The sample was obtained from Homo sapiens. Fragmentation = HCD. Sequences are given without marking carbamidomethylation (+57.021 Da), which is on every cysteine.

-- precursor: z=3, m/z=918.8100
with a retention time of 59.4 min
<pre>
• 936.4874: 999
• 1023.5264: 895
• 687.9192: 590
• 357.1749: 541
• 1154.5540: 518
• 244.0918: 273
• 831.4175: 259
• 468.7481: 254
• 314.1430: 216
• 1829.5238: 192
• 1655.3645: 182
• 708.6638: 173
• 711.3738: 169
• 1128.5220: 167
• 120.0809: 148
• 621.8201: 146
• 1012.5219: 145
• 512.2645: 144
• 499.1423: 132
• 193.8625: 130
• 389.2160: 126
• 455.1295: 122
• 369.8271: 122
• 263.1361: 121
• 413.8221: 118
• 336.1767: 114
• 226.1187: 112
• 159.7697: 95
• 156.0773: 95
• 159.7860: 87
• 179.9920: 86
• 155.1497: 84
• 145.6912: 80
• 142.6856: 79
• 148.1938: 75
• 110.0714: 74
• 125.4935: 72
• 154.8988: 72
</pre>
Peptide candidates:
* NELFLDVLESVNLLMSPQGQVLSAH as its M+1 isotope, probability 70%
* NELFLDVLESVN[Deamidated]LLMSPQGQVLSAH, probability 20%
From protein: AP-2 complex subunit mu (AP2M1, Q96CW1)
Protein positions: 171-195
Measured neutral mass: 2753.408 Da (M+1 peak)
Assignments for the first candidate: 156.08 [y1]; 314.14 [y3]; 711.37 [y7]; 936.49 [y9]; 468.75 [y9^2]; 1023.53 [y10]; 512.26 [y10^2]; 1154.55 [y11]; 244.09 [b2]; 357.17 [b3]; 831.42 [b7]; 226.12 [internal PQ]; 110.07 [imm(H)]; 120.08 [imm(F)]